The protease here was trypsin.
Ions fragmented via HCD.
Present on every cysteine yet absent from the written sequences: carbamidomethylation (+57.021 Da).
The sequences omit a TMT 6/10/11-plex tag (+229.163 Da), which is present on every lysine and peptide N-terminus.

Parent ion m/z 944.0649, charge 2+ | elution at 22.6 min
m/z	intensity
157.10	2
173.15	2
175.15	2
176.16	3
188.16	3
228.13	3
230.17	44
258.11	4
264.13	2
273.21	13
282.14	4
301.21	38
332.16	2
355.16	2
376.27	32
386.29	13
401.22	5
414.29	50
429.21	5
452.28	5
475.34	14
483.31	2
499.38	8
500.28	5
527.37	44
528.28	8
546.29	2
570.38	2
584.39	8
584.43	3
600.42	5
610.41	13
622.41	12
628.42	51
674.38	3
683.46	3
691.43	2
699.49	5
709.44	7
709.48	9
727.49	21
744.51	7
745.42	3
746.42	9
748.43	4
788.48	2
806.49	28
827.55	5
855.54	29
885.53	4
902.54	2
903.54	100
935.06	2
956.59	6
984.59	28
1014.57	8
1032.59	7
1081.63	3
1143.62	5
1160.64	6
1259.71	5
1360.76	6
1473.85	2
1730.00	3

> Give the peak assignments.
y6 = 903.54 | b4 = 628.42 | b2 = 414.29 | whole tag = 230.17 | b3 = 527.37 | b1 = 301.21 | y1 = 376.27 | b6 = 855.54 | y5 = 806.49 | b7 = 984.59 | b5 = 727.49 | y2 = 475.34 | a1 = 273.21 | b4-18 = 610.41 | a2 = 386.29 | y3 = 622.41 | b5-18 = 709.48 | y7-18 = 1014.57 | a3 = 499.38 | internal PPSFV = 528.28 | y7 = 1032.59 | y4 = 709.44 | a7 = 956.59 | y8 = 1160.64 | y10 = 1360.76 | internal PPSF = 429.21 | y8-17 = 1143.62 | a5 = 699.49 | y6(2+) = 452.28 | a6 = 827.55 | a4 = 600.42 | y9 = 1259.71 | internal PPS = 282.14 | internal QE = 258.11 | y6-18 = 885.53 | b8 = 1081.63 | internal VQ = 228.13 | y11 = 1473.85 | parent-18(2+) = 935.06 | internal PPS-18 = 264.13 | internal PSF = 332.16 | y5-18 = 788.48 | internal QEP = 355.16 | y4-18 = 691.43

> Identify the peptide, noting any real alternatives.
ALLTVQEPPSFVK
Confidence: confident, 99%
Lower-ranked matches: none

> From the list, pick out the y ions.
y1, y2, y3, y4, y5, y6, y7, y8, y9, y10 and y11.

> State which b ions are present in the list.
b1, b2, b3, b4, b5, b6, b7 and b8.

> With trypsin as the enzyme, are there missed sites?
None were missed.

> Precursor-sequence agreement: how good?
m/z calculated: 944.0714. Resulting error: -6.9 ppm.